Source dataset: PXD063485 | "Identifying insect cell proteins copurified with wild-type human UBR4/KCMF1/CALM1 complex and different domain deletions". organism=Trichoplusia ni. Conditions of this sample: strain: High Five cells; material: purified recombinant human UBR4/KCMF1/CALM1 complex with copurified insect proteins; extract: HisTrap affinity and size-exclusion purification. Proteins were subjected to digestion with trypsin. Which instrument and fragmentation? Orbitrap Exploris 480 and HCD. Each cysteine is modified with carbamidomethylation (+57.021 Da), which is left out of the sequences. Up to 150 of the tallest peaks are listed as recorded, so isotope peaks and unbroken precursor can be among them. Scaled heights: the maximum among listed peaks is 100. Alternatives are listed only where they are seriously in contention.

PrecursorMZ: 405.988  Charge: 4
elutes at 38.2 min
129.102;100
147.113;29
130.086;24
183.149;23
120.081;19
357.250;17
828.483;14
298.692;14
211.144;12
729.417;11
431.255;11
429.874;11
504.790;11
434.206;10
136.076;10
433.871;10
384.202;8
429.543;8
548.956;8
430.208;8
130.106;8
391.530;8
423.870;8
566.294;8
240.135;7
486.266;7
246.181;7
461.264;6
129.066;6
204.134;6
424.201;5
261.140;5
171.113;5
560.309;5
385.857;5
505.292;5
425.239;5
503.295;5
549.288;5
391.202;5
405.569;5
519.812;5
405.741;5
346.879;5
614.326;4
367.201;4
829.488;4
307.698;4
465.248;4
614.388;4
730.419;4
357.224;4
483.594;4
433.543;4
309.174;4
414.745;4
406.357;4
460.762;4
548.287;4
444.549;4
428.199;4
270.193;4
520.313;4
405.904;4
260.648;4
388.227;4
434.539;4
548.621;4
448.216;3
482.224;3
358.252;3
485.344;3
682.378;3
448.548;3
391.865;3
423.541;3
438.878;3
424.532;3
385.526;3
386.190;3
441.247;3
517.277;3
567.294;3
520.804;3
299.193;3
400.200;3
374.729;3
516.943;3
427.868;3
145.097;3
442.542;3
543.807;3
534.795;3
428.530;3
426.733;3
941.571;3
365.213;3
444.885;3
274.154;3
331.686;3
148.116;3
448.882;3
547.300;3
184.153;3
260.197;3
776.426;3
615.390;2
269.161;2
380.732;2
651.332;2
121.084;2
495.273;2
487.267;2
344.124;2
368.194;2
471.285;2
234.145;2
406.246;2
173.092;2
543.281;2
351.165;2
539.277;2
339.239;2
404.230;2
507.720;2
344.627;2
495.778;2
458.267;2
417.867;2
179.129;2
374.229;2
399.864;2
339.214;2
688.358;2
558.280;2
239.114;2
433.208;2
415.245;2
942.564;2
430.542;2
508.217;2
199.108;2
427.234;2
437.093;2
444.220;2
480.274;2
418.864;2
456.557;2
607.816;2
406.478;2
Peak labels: y1 (147.113), y2 (260.197), y3 (357.250), y3++ (179.129), y4 (485.344), y5 (614.388), y5++ (307.698), y6 (729.417), y6++ (365.213), y7 (828.483), y7++ (414.745), y8 (941.571), y8++ (471.285), y9++ (519.812), y9+++ (346.879), y1-H2O (129.102), y1-NH3 (130.086), y3-H2O (339.239), y5-H2O++ (298.692), b2-H2O (239.114), b3-NH3 (368.194), b4-NH3 (465.248), b5-NH3 (566.294), b6-H2O++ (331.686), b7-NH3 (776.426), b7-H2O++ (388.227), b9-H2O++ (495.273), a3 (357.224), int(PIVD) (425.239), int(PIVDEK) (682.378), y1-H2O 13C (130.106), y1 13C (148.116), y5-H2O++ 13C (299.193), y3 13C (358.252), y7++ 13C (415.245), b9-H2O++ 13C (495.778), y9++ 13C (520.313), b5-NH3 13C (567.294), y5 13C (615.390), y6 13C (730.419), y7 13C (829.488)
Likeliest peptide: QQKPTPIVDEKPIK
Conf.: 99%
Close rivals: -
Mods: none | Molecular formula: C73H125N19O22 | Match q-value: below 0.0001 | Protein match: Centrosome-associated zinc finger protein CP190 (LOC113503303, A0A7E5WJU0) | Protein's organism: Trichoplusia ni | Observed mass: 1619.923 Da | Order not shown by the fragments: Q1-T5